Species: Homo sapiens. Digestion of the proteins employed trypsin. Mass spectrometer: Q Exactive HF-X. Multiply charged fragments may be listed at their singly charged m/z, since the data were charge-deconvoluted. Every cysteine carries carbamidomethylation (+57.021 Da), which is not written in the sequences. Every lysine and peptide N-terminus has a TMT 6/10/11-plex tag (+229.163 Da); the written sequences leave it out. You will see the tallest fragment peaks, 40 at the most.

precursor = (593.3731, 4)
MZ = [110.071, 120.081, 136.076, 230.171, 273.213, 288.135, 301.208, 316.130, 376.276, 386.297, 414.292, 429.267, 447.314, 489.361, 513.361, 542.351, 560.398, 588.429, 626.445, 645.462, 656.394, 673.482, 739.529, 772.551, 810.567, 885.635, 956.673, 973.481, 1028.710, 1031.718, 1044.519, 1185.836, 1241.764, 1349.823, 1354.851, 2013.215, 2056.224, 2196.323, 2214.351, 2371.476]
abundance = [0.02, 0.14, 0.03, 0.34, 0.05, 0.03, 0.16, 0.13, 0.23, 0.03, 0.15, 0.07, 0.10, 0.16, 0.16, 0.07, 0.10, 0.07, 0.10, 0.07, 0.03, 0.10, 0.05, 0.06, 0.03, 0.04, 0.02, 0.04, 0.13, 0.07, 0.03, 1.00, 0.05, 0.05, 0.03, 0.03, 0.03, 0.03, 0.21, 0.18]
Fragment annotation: [(376.276, "y(1)"), (645.462, "y(3)"), (1241.764, "b(7)"), (1354.851, "b(8)"), (230.171, "tag ion")]
Sequence: GLELKQNLIEELRK, high, 90%
PTMs: only the fixed ones
Molecular formula: C98[13C]12H191N24[15N]3O29
Monoisotopic mass: 2369.4615 Da
Mass error: +0.8 ppm
Share of listed intensity explained: 16%
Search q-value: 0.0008
Taxon: Homo sapiens
Order not shown by the fragments: G1-N7, I9-E11, L12-R13